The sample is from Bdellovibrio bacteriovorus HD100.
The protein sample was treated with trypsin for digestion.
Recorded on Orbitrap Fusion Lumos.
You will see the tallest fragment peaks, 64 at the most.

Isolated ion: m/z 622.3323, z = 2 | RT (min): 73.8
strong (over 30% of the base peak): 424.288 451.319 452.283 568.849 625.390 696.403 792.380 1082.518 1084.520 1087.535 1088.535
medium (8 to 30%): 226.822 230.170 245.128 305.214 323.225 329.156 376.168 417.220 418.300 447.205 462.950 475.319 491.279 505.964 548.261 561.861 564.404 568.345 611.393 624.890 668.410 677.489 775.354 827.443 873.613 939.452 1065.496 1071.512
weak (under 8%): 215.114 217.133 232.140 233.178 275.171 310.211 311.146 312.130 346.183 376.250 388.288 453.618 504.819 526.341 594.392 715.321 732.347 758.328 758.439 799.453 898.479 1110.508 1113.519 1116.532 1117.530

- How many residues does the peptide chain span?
  A total of 8 residues.

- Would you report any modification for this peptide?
  Yes. On the peptide: a TMTpro tag on the N-terminus.

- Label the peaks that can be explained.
  232.140 is y2; 346.183 is y3; 417.220 is y4; 548.261 is y5; 792.380 is y7; 452.283 is b1; 696.403 is b3; 827.443 is b4; 898.479 is b5; 215.114 is y2-NH3; 329.156 is y3-NH3; 775.354 is y7-NH3; 424.288 is a1; 668.410 is a3; 799.453 is a4; 376.168 is internal-PFM; 447.205 is internal-PFMA; 305.214 is tag ion

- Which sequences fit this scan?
  (+304.21)-FPFMANGR
Confidence: 0.99

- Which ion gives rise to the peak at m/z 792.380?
  m/z 792.380 = y7; the last 7 residues (PFMANGR), charge 1+.

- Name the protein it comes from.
  Dihydrolipoyl dehydrogenase (lpdA, Q6MJP0), residues 382 to 389.

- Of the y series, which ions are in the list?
  y2, y3, y4, y5 and y7.